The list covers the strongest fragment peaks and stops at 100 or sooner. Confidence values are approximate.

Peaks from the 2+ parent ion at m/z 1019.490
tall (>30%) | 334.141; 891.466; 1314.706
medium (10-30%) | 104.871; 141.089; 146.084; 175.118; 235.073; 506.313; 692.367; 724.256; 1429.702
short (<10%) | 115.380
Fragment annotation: 175.118 [y1], 506.313 [y4], 692.367 [y6], 891.466 [y8], 1314.706 [y12], 235.073 [b2], 334.141 [b3], 724.256 [b7]
Match: M[Oxidation]SVGM[Oxidation]ADPNLVAQGEALFR (prob. 90%)
PTMs: oxidation on M1 and oxidation on M5
Elemental formula: C86H140N24O29S2
Monoisotopic mass: 2036.9659 Da
Explained intensity: 81%
Bond coverage: 7 of 18
Stretches of unproven order: M1-S2, G4-D7, P8-V11, A12-Q13, G14-E15, A16-F18

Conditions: Proteolytic enzyme: trypsin. For these measurements the instrument was Orbitrap Fusion. Note that fragments of known charge are reported as if singly charged.